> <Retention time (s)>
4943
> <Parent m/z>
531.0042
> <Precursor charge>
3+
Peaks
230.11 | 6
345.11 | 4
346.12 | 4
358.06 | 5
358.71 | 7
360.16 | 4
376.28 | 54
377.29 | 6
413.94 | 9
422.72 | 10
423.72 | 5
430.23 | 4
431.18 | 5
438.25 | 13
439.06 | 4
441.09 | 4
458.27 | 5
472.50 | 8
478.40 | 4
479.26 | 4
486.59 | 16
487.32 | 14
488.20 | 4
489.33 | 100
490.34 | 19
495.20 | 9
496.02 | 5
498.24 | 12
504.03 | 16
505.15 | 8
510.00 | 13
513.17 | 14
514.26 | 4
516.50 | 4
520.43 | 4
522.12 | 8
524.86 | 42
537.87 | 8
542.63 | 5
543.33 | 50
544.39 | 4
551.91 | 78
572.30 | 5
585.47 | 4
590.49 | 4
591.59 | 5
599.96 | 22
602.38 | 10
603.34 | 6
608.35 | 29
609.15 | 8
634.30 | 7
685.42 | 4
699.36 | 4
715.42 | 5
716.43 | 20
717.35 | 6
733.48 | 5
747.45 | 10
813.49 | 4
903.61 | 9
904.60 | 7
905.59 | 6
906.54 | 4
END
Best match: FK(tmt)EIQNLIK(tmt), 0.99
PTMs: a TMT 6/10/11-plex tag on K2 and a TMT 6/10/11-plex tag on K9
Calculated monoisotopic mass: 1589.9911 Da
Error: -0.2 ppm
Intensity explained: 56%
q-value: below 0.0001
From protein: Isochorismatase domain-containing protein 1 (ISOC1, Q96CN7)
Protein positions: 278-286
Precursor neutral mass: 1589.991 Da
Fragment annotation:
358.71 y4^2
376.28 y1
377.29 y1 M+1
422.72 y5^2
438.25 b5^2
479.26 y6^2
487.32 b2-18
488.20 b2-18 M+1
489.33 y2
490.34 y2 M+1
495.20 b6^2
524.86 precursor-18^3
551.91 b7^2
602.38 y3
608.35 b8^2
634.30 b3
716.43 y4
717.35 y4 M+1
747.45 b4

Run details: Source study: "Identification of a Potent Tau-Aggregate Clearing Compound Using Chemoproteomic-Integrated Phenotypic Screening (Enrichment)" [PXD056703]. The sample is from Homo sapiens. Live SH-SY5Y cells treated with probe (5 µM) ± competitor (25 µM) 30 min; lysis, CuAAC click to biotin-azide, MeOH/CHCl3 precipitation, reduction/alkylation, streptavidin enrichment, on-bead trypsin digestion, TMT labelling, fractionation; Orbitrap Fusion Lumos. Recorded for this sample: strain: SH-SY5Y; material: cell lysate; extract: streptavidin enrichment of probe-labelled proteins. The digesting enzyme was trypsin. The instrument was Orbitrap Fusion Lumos, and the fragmentation method was CID. Fragment masses are of low resolution, good to about 0.5 m/z.